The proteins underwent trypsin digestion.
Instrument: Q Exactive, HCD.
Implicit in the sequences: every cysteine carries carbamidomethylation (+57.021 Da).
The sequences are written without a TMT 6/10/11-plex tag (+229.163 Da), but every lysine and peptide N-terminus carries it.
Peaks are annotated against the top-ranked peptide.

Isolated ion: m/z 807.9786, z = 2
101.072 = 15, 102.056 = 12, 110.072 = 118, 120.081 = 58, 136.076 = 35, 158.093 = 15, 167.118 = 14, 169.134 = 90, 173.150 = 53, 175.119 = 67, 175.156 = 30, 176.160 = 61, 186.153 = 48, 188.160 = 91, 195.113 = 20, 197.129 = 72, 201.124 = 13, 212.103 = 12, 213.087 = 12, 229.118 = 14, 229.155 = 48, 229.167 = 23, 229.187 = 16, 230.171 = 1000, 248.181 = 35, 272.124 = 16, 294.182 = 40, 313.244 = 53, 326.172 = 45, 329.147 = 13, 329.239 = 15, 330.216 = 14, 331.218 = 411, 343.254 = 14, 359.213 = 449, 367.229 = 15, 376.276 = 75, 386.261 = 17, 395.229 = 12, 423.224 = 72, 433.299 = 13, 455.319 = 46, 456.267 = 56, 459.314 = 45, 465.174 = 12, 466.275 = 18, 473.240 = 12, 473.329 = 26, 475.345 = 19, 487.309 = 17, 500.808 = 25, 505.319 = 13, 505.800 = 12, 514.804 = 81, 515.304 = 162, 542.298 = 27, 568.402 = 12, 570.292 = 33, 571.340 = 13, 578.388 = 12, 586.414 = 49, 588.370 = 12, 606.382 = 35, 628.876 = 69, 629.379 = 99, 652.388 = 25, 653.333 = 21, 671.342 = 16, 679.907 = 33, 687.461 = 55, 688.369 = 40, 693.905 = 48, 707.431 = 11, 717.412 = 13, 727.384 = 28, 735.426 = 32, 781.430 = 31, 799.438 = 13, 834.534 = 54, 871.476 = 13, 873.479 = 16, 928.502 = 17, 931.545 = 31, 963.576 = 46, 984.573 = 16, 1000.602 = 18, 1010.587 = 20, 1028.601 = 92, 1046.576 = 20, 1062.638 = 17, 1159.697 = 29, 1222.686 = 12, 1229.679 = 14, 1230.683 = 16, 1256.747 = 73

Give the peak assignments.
[(229.155, "y(2)"), (586.414, "y(3)"), (687.461, "y(4)"), (834.534, "y(5)"), (963.576, "y(6)"), (1062.638, "y(7)"), (1159.697, "y(8)"), (1256.747, "y(9)"), (628.876, "y(9)^2"), (359.213, "b(1)"), (456.267, "b(2)"), (652.388, "b(4)"), (781.430, "b(5)"), (928.502, "b(6)"), (693.905, "b(8)^2"), (568.402, "y(3)-H2O"), (571.340, "y(8)-H2O^2"), (331.218, "a(1)"), (294.182, "int. PPV"), (326.172, "int. PVE"), (423.224, "int. PPVE"), (473.240, "int. PVEF"), (570.292, "int. PPVEF"), (588.370, "int. FTK-H2O"), (606.382, "int. FTK"), (671.342, "int. PPVEFT"), (735.426, "int. EFTK"), (931.545, "int. PVEFTK"), (102.056, "E immonium"), (120.081, "F immonium"), (230.171, "cleaved tag"), (629.379, "y(9)^2+i")]

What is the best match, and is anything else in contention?
EPPVEFTKPL
How sure: 99%
Also possible: n/a

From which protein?
Titin (Ttn, A2ASS6), residues 14071 to 14080.

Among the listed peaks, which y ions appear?
y2, y3, y4, y5, y6, y7, y8 and y9.

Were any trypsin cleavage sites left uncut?
It has none.